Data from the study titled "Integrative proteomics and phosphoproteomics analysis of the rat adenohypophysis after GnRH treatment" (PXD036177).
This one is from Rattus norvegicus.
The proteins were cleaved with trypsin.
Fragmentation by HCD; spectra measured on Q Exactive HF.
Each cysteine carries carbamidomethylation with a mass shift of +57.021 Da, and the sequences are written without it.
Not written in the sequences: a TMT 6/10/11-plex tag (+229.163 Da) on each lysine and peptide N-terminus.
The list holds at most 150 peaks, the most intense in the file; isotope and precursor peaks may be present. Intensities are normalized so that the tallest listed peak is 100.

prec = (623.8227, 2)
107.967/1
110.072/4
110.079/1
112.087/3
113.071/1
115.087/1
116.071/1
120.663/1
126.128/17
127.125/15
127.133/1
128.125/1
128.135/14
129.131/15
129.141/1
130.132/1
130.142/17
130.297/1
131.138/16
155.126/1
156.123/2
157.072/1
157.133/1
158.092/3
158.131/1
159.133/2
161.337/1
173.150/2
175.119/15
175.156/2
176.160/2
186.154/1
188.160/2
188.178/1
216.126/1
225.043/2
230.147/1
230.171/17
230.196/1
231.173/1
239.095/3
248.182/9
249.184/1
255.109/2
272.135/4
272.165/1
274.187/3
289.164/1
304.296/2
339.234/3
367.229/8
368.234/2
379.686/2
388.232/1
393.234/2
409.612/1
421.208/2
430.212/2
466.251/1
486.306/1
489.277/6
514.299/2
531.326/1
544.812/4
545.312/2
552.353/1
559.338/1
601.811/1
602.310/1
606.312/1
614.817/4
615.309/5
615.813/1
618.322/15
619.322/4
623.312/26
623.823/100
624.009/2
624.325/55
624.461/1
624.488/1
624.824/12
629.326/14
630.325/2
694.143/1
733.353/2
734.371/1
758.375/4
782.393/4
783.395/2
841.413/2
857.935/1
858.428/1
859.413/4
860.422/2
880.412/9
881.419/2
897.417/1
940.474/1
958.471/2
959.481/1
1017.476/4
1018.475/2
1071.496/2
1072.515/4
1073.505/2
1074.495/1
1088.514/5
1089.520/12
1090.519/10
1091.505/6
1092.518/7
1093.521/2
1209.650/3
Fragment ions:
  110.072 imm. H
  112.087 imm. R-NH3
  126.128 tag reporter
  127.125 tag reporter
  127.133 tag reporter
  128.125 tag reporter
  128.135 tag reporter
  129.131 tag reporter
  129.141 tag reporter
  130.132 tag reporter
  130.142 tag reporter
  131.138 tag reporter
  158.092 y1-NH3
  175.119 y1
  230.171 tag ion
  231.173 tag ion isotope
  272.135 y2-NH3
  289.164 y2
  339.234 a1
  367.229 b1
  368.234 b1 isotope
  379.686 b4++
  388.232 y3
  421.208 b5-H2O++
  430.212 b5++
  486.306 a2
  489.277 y4
  514.299 b2
  614.817 precursor-H2O++
  615.309 precursor-NH3++
  615.813 precursor-NH3++ isotope
  618.322 y5
  619.322 y5 isotope
  623.823 precursor++
  624.325 precursor++ isotope
  624.824 precursor++ 2nd isotope
  629.326 b3
  630.325 b3 isotope
  733.353 y6
  758.375 b4
  841.413 b5-H2O
  859.413 b5
  860.422 b5 isotope
  880.412 y7
  881.419 y7 isotope
  940.474 b6-H2O
  958.471 b6
  959.481 b6 isotope
  1072.515 b7
Candidates, best first:
  HFDETVNR [99%]
Calculated mass: 1245.6305 Da; Explained intensity: 72%; Cleavages seen: 7 of 7; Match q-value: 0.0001; From protein: Dolichyl-diphosphooligosaccharide--protein glycosyltransferase subunit 1 (Rpn1, P07153); Residues: 493-500; Order taken from the database: none